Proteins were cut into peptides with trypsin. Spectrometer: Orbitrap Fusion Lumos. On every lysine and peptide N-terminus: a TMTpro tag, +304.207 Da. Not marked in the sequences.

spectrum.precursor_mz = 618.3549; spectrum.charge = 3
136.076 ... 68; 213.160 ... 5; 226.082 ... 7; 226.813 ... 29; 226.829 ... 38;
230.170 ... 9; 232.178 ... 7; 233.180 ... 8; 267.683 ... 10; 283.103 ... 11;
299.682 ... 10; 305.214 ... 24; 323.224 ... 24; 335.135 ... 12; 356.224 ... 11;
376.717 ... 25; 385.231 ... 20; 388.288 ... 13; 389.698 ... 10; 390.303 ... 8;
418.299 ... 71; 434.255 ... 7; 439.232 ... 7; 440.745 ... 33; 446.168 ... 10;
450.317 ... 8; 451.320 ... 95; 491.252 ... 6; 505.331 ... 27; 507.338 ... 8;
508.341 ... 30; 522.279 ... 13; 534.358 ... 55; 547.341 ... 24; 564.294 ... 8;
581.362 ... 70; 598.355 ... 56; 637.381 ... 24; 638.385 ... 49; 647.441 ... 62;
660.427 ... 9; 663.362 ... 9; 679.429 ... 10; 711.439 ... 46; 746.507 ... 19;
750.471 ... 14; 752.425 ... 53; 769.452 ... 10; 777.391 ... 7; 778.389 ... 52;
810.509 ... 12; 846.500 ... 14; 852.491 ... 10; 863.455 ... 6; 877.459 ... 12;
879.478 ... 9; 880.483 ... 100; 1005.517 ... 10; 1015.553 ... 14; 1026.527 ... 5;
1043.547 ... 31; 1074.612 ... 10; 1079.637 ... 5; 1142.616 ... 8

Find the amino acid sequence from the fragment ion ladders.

Charge 3+ and m/z 618.3549 put the neutral mass of the precursor at 1852.043 Da.

y series, reading in from the C-terminus, initial value water plus a proton (19.018):
y1 451.320: +432.302 = K(+304.21)
y2 598.355: +147.035 = M(+15.99)
y3 711.439: +113.084 = L/I
y4 810.509: +99.070 = V
From the last y ion to the intact peptide (MH+): 1042.54 = a stretch of undetermined residues

b ions read from the N-terminal end; the starting point is a proton (1.007):
b1 418.299: +417.292 = L/I with the terminal +304.21
b2 581.362: +163.063 = Y
b3 638.385: +57.023 = G
b4 752.425: +114.040 = N
b5 880.483: +128.058 = Q
b6 1043.547: +163.064 = Y
b7 1142.616: +99.069 = V
Last b -> MH+ - H2O (whole peptide): 692.42 = a stretch of undetermined residues

The match is the peptide LYGNQYVIM[+15.9949]K. Its calculated mass is 1852.041 Da. Telling L from I takes more than these masses.

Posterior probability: 0.99
Marked peaks: 451.32 -> y1, 598.36 -> y2, 299.68 -> y2^2, 711.44 -> y3, 356.22 -> y3^2, 810.51 -> y4, 418.30 -> b1, 581.36 -> b2, 638.39 -> b3, 752.43 -> b4, 880.48 -> b5, 1043.55 -> b6, 1142.62 -> b7, 534.36 -> y2-CH4SO, 267.68 -> y2-CH4SO^2, 647.44 -> y3-CH4SO, 746.51 -> y4-CH4SO, 863.46 -> b5-NH3, 1026.53 -> b6-NH3, 390.30 -> a1, 852.49 -> a5, 1015.55 -> a6, 213.16 -> VI internal, 335.14 -> YGN internal, 136.08 -> immonium Y, 305.21 -> tag ion